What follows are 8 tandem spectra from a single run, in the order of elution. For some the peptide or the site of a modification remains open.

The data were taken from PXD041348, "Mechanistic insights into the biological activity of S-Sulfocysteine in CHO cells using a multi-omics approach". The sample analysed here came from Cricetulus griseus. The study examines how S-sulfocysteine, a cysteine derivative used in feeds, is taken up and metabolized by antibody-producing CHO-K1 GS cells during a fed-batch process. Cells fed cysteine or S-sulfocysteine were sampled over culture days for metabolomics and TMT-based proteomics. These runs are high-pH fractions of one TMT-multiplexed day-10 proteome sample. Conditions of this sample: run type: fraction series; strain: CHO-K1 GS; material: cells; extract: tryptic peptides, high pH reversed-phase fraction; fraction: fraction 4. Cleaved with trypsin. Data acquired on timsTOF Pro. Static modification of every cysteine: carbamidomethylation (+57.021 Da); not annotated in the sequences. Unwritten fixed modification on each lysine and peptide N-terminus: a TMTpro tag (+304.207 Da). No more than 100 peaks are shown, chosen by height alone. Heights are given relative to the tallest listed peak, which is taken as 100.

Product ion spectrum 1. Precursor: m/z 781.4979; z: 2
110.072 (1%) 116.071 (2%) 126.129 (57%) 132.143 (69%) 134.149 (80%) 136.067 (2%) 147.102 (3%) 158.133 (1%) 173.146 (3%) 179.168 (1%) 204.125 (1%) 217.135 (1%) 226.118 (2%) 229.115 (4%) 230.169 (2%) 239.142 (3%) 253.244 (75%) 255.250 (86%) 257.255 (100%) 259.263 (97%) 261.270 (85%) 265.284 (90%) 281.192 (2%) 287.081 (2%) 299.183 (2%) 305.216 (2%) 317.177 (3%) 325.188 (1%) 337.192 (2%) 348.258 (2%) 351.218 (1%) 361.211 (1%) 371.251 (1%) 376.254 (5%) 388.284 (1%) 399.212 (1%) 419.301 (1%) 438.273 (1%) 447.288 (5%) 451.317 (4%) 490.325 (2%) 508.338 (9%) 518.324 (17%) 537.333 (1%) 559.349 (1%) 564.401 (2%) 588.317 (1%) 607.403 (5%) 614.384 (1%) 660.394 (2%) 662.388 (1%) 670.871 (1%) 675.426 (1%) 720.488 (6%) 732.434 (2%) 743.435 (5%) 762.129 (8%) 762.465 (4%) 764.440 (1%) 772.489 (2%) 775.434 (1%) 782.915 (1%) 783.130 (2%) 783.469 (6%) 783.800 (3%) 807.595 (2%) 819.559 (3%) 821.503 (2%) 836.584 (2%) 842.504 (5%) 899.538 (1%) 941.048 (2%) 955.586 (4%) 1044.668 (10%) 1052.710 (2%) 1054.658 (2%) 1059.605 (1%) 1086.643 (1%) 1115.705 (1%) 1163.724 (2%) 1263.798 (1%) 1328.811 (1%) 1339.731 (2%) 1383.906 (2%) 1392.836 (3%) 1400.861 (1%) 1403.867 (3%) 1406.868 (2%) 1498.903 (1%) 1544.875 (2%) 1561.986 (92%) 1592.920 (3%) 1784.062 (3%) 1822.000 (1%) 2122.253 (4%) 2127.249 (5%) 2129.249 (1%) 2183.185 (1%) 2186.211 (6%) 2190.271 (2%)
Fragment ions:
- y1+ +K, 451.32
- y2+ +G, 508.34
- y3+ +V, 607.40
- y4+ +L, 720.49
- y5+ +V, 819.56
- y7+ +PQ, 1044.67
- y8+ +A, 1115.71
- b1+ +A, 376.25
- b2+ +A, 447.29
- b3+ +A, 518.32
- b5+ +PQ, 743.44
- b6+ +V, 842.50
- b7+ +L, 955.59
- b8+ +V, 1054.66
- a1+, 348.26
- a3+, 490.33
- p-H2O++, 772.49
- p+, 1561.99
- tag ion, 305.22
- reporter, 126.13
- reporter, 132.14
- reporter, 134.15
ID: AAAPQVLVGK [probable, 90%]
Theoretical neutral mass: 1560.9849 Da; Order not shown by the fragments: P4-Q5

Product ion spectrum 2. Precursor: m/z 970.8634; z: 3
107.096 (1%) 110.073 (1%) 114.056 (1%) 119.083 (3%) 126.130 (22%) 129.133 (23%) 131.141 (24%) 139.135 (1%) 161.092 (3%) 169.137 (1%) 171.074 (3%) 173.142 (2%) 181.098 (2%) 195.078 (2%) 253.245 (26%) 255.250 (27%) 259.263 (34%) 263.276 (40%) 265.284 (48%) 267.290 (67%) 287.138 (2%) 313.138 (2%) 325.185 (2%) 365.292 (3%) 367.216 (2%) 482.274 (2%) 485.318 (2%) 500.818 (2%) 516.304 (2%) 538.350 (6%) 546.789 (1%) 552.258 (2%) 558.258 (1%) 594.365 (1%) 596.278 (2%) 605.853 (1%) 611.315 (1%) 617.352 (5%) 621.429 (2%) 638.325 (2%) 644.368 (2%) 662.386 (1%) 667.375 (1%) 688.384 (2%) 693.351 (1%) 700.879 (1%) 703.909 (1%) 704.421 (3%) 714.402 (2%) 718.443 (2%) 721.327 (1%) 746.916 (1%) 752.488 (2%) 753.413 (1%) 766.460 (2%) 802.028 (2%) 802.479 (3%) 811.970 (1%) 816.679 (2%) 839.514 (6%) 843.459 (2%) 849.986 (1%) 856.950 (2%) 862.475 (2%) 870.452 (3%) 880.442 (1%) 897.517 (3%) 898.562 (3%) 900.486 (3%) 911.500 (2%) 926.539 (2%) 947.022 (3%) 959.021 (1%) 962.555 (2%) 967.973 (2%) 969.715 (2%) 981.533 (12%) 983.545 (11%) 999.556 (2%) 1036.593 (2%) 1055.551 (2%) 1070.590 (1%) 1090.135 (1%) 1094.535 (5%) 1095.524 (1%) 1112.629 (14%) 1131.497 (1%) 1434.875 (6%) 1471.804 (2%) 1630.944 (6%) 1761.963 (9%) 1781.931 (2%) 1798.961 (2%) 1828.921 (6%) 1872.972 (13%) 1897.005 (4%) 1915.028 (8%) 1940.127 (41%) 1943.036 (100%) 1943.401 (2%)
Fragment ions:
- y2+ +SK, 538.35
- y4+ +TL, 752.49
- y5+ +S, 839.51
- y6+ +S, 926.54
- y7+ +G, 983.55
- y8+ +S, 1070.59
- y11++ +QTT, 700.88
- y15+, 1798.96
- b4+, 617.35
- b5+ +P, 714.40
- b8+ +PST, 999.56
- b9+ +L, 1112.63
- y15-NH3+, 1781.93
- b8-H2O+, 981.53
- reporter, 126.13
- reporter, 129.13
- reporter, 131.14
ID: GPTGPPSTLPLSTQTTSGSSTLSK [probable, 90%]
Theoretical neutral mass: 2909.5843 Da; Order not shown by the fragments: G1-G4, P6-T8, P10-T13, Q14-T16, T21-L22, S23-K24

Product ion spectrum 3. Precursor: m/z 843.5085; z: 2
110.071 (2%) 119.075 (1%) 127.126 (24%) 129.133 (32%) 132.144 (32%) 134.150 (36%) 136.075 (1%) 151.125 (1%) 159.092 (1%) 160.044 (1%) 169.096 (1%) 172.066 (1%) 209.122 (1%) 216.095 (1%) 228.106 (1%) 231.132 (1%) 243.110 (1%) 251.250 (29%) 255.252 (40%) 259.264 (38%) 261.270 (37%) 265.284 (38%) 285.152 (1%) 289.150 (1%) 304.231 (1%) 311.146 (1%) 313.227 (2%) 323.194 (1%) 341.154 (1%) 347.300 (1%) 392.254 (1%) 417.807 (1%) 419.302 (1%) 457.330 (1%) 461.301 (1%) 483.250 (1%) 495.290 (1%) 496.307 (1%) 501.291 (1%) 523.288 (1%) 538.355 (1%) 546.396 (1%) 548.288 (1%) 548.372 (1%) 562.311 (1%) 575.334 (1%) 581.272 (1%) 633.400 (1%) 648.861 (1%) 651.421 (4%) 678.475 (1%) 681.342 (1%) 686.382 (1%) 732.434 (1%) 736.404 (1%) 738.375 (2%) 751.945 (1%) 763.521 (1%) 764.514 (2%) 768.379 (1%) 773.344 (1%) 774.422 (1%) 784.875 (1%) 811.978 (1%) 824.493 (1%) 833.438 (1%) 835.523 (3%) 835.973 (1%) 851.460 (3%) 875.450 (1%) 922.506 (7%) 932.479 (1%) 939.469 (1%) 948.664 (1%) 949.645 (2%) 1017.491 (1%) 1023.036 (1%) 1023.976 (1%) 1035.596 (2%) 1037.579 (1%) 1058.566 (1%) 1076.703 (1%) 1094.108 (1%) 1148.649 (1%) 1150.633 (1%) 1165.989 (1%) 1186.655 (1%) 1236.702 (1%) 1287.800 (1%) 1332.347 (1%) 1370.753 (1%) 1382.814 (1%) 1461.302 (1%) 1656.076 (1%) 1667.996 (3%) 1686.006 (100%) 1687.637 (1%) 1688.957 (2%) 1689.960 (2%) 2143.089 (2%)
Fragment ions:
- y2+ +SK, 538.36
- y4+ +IL, 764.51
- y7+ +QLA, 1076.70
- b2+ +SM, 523.29
- b4+ +SQ, 738.38
- b5+ +L, 851.46
- b6+ +A, 922.51
- b7+ +I, 1035.60
- b8+ +L, 1148.65
- b5-H2O+, 833.44
- a2+, 495.29
- p+, 1686.01
- reporter, 127.13
- reporter, 129.13
- reporter, 132.14
- reporter, 134.15
ID: SMSQLAILSK [probable, 90%]
Theoretical neutral mass: 1685.0043 Da; Order not shown by the fragments: S1-M2, S9-K10

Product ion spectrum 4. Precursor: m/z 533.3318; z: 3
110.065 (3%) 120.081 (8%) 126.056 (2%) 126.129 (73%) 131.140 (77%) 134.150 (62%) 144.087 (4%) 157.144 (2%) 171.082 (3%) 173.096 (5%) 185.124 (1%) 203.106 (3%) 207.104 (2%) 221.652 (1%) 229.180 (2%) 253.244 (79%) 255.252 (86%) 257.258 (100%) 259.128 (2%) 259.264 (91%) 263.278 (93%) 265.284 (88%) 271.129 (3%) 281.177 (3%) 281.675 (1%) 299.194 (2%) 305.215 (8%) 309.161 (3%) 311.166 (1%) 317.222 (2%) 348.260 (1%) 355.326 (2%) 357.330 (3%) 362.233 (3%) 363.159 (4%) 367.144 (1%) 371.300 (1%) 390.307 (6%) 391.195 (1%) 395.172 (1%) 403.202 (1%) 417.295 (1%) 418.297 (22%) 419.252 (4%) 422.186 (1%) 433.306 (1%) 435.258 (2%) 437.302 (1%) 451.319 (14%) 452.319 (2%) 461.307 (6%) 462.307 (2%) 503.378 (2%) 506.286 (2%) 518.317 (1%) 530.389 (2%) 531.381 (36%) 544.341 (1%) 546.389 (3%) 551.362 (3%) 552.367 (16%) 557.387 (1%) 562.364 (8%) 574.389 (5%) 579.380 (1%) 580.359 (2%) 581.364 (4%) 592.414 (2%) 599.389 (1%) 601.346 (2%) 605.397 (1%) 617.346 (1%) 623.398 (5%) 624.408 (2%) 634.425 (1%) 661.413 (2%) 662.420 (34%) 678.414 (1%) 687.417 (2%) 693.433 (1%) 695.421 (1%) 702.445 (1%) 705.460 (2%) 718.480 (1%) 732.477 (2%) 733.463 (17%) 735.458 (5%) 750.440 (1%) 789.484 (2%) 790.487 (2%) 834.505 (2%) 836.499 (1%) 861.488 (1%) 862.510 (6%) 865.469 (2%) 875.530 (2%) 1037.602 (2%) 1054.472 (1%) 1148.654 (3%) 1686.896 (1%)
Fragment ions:
- y1+ +K, 451.32
- y2+ +T, 552.37
- y3+ +A, 623.40
- b1+ +I, 418.30
- b2+ +I, 531.38
- b3+ +M, 662.42
- b4+ +A, 733.46
- b5+ +E, 862.51
- y1-H2O+, 433.31
- y3-H2O+, 605.40
- y4-H2O+, 718.48
- a1+, 390.31
- a3+, 634.43
- a4+, 705.46
- a5+, 834.51
- tag ion, 305.22
- reporter, 126.13
- reporter, 131.14
- reporter, 134.15
- y1+ M+1, 452.32
ID: IIMAELATK [confident, 99%]
Theoretical neutral mass: 1596.9770 Da; Order not shown by the fragments: none

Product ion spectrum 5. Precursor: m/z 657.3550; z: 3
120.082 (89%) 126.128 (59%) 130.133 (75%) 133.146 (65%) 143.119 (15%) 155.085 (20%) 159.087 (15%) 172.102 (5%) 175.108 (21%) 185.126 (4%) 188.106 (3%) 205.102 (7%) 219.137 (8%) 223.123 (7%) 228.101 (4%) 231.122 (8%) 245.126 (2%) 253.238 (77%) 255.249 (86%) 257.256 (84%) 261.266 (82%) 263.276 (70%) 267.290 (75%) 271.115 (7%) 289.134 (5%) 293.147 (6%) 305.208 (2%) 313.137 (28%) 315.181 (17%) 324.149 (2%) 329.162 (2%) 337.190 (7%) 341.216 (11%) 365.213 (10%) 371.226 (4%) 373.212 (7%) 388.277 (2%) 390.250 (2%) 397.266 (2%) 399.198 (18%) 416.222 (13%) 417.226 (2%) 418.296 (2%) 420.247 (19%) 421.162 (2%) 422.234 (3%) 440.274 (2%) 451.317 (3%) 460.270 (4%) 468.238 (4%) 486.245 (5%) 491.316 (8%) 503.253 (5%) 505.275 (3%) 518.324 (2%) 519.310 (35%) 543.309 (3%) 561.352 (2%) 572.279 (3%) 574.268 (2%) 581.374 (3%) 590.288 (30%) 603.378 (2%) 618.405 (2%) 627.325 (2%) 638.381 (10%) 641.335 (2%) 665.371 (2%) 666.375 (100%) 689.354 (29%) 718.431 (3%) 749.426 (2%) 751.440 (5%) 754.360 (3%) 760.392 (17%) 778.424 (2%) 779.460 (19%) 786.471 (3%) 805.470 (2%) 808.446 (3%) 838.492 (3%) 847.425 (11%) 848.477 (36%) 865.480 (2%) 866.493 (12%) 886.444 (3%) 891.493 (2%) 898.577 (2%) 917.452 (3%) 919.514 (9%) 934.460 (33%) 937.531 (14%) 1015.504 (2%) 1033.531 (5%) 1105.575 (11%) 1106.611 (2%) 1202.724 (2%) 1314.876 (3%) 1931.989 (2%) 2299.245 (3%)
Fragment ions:
- y4+, 416.22
- y5+ +S, 503.25
- y6+ +S, 590.29
- y7+ +V, 689.35
- y8+ +A, 760.39
- y9+ +S, 847.43
- y10+ +S, 934.46
- y11+ +V, 1033.53
- b1+ +D, 420.25
- b2+ +V, 519.31
- b3+ +F, 666.38
- b4+ +L, 779.46
- b5+ +S, 866.49
- b6+ +A, 937.53
- y2-NH3+, 245.13
- y4-NH3+, 399.20
- y6-H2O+, 572.28
- y11-H2O+, 1015.50
- b5-H2O+, 848.48
- b6-H2O+, 919.51
- a2+, 491.32
- a3+, 638.38
- a5+, 838.49
- int. LSAV, 371.23
- F immonium, 120.08
- reporter, 126.13
- reporter, 130.13
- reporter, 133.15
- y4+ M+1, 417.23
ID: DVFLSAVSSAVSSPGSR [confident, 99%]
Theoretical neutral mass: 1969.0441 Da; Order not shown by the fragments: P14-R17

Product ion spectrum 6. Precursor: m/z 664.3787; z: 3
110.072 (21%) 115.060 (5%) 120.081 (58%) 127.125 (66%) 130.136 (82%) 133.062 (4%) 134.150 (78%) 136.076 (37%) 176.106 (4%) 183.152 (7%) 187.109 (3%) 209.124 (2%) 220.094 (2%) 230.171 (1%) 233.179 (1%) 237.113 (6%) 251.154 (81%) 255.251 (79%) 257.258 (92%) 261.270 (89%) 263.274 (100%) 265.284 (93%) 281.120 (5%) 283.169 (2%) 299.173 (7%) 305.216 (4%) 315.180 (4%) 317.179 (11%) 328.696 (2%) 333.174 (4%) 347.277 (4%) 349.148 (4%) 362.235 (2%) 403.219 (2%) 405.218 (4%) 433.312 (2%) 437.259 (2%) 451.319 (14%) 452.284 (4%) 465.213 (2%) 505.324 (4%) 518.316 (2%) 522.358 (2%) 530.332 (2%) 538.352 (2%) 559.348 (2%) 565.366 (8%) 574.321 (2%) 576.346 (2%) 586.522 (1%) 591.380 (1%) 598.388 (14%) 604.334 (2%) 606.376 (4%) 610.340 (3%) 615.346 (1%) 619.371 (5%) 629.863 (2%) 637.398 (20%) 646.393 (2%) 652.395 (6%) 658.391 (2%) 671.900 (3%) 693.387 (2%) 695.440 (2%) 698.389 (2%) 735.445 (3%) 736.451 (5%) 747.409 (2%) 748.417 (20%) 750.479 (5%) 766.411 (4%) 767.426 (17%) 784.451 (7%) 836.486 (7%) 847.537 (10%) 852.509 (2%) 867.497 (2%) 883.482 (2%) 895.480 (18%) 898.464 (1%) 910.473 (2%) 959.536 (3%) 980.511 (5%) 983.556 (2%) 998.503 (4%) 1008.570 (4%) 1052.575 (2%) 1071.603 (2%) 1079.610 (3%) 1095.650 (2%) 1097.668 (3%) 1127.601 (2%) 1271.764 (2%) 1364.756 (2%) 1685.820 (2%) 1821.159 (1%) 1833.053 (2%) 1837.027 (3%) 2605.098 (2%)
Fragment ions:
- y1+ +K, 451.32
- y2+ +F, 598.39
- y3+ +H, 735.45
- y4+ +T, 836.49
- y5+ +F, 983.56
- b1+ +F, 452.28
- b2+ +I, 565.37
- b3+ +S, 652.40
- b4+ +D, 767.43
- b5+ +Q, 895.48
- b6+ +L, 1008.57
- y1-H2O+, 433.31
- y6-NH3+, 1079.61
- y7-NH3++, 604.33
- H immonium, 110.07
- F immonium, 120.08
- tag ion, 305.22
- reporter, 127.13
- reporter, 130.14
- reporter, 134.15
ID: FISDQLFTHFK [confident, 99%]
Theoretical neutral mass: 1990.1173 Da; Order not shown by the fragments: none
Probably co-isolated: GVSAEYSFPIWK [z=3] - b4+ 619.37, y2+ 637.40, b5+ 748.42, y3+ 750.48, y4+ 847.54, b7+ 998.50

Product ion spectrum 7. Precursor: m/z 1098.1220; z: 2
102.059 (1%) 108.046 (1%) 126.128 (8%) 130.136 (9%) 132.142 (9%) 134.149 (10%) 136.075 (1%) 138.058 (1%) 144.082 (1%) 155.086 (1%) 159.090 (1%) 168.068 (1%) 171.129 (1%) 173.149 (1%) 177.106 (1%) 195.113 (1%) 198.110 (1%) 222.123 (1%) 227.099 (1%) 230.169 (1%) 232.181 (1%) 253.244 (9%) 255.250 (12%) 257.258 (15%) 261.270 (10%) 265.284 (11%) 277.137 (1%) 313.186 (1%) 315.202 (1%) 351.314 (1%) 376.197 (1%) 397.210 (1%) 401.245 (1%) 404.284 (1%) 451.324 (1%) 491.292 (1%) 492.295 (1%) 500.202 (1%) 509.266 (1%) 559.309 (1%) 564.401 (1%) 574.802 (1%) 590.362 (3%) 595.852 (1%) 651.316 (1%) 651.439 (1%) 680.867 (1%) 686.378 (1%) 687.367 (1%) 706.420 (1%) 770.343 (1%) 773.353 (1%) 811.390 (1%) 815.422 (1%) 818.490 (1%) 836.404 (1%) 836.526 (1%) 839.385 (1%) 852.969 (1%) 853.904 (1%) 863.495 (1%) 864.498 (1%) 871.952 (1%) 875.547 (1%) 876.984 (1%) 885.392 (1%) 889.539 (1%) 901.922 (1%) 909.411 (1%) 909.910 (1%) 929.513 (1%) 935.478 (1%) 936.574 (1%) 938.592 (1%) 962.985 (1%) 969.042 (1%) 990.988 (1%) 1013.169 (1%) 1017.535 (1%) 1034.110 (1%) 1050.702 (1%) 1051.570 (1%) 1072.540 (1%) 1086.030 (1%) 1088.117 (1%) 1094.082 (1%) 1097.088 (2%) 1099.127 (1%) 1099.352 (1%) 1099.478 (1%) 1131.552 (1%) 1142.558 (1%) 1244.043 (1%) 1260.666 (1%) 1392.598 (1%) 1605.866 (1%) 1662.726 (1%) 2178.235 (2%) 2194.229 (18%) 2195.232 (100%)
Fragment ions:
- y1+ +K, 451.32
- y2+ +I, 564.40
- y3+ +S, 651.44
- y5+ +VW, 936.57
- y11+, 1605.87
- y12++ +V, 852.97
- b1+ +W, 491.29
- b2+ +V, 590.36
- b6+, 1017.54
- p+, 2195.23
- W immonium, 159.09
- reporter, 126.13
- reporter, 130.14
- reporter, 132.14
- reporter, 134.15
- b1+ M+1, 492.30
ID: WVPENSEIVWSIK [probable, 90%]
Theoretical neutral mass: 2194.2283 Da; Order not shown by the fragments: P3-S6, E7-I8, V9-W10

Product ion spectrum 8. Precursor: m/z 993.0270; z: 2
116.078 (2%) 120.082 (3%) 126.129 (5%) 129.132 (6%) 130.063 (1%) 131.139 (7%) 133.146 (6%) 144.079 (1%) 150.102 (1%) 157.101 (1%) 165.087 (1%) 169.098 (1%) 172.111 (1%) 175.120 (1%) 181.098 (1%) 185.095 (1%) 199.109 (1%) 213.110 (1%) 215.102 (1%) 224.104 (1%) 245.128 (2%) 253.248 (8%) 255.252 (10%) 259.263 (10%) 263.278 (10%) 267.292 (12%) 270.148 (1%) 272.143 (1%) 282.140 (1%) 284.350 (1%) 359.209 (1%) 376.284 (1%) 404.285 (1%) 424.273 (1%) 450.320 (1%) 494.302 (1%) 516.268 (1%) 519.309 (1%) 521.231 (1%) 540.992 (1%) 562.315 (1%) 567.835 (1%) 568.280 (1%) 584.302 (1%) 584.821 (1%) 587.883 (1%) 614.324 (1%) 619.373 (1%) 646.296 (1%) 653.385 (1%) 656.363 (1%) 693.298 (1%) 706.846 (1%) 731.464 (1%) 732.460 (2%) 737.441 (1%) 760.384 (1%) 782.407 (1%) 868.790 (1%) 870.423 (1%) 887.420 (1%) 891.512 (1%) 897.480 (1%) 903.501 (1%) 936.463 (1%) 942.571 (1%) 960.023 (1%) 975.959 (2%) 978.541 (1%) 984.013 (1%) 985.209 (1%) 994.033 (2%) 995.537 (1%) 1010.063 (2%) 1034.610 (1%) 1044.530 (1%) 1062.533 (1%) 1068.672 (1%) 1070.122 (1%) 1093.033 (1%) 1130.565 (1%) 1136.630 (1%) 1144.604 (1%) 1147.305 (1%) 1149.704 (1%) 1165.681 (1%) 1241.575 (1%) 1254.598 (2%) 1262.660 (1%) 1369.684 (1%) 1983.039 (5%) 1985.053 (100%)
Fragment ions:
- y1+ +R, 175.12
- y3+ +PS, 359.21
- y6+ +CSS, 693.30
- y11+, 1254.60
- b1+ +V, 404.29
- b2+ +D, 519.31
- b4+ +VI, 731.46
- y2-NH3+, 245.13
- a1+, 376.28
- p-H2O++, 984.01
- p+, 1985.05
- F immonium, 120.08
- reporter, 126.13
- reporter, 129.13
- reporter, 131.14
- reporter, 133.15
ID: VDVIPFGFICSSPSR [possible, 60%]; alternatively other [possible, 40%]